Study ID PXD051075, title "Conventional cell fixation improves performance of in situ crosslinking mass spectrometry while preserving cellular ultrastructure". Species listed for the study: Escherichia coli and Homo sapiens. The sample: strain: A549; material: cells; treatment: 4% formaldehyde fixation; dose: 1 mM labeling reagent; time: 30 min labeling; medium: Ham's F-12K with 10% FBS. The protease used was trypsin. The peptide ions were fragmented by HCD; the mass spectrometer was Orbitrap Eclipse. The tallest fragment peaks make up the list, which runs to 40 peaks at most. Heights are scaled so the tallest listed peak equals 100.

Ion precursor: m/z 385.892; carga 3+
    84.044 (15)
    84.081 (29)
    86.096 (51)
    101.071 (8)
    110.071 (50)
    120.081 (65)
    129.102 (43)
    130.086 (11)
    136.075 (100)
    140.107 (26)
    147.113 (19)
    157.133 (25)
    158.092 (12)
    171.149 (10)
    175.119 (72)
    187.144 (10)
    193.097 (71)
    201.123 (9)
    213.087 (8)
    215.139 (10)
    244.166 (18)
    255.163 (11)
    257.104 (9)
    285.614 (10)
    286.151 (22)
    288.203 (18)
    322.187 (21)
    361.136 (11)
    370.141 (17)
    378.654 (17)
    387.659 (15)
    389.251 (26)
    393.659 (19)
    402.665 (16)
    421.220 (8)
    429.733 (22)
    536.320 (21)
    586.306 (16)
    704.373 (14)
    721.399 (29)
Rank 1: LK(prop)HGQFTLR
Conf.: strong, 90%
Competing matches: none found
Modified residues: propionylation on K2 | Elemental formula: C53H86N16O13 | Theoretical neutral mass: 1154.6560 Da | Intensity explained: 42% | Bonds covered: 6 of 8 | Protein match: Signal recognition particle subunit SRP54 (SRP54, P61011) | Protein positions: 322-330 | Taxon: Homo sapiens | Measured neutral mass: 1154.654 Da
Peak annotations: immonium Q-17 84.044; immonium L/I 86.096; immonium Q 101.071; immonium H 110.071; immonium F 120.081; y1-17 158.092; y1 175.119; y2 288.203; y3 389.251; y7-17^2 421.220; y7^2 429.733; y4 536.320; y6-17 704.373; y6 721.399